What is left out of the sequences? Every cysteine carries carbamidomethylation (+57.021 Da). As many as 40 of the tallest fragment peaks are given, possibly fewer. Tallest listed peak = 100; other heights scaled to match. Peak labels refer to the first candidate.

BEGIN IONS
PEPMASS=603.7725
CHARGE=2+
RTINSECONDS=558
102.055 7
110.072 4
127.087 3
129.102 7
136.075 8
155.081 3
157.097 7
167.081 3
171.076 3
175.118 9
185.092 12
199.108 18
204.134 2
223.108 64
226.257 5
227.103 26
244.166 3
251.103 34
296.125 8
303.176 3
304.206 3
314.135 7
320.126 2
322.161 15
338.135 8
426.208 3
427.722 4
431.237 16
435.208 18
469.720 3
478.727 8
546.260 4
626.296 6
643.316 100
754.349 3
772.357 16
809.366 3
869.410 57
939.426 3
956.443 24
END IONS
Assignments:
y1 175.118
y2 303.176
y3 431.237
y4 546.260
y5 643.316
y5^2+ 322.161
y6 772.357
y7 869.410
y7^2+ 435.208
y8 956.443
y8^2+ 478.727
b2 251.103
b3 338.135
y6-18 754.349
y7-18^2+ 426.208
y8-18^2+ 469.720
b3-18 320.126
a2 223.108
int. SP-28 157.097
int. SP-18 167.081
int. SP 185.092
int. PE-28 199.108
int. PE 227.103
int. SPE-18 296.125
int. SPE 314.135
imm E 102.055
imm Y 136.075
Best match: SYSPEPDQQR, 99%
Modifications: none
Molecular formula: C50H75N15O20
Error: -0.7 ppm
Peptide ends: one end was not made by the enzyme
Order not fixed by the main ion series: S1-Y2

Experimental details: Digestion was done with trypsin. Mass spectrometer: Orbitrap Exploris 480.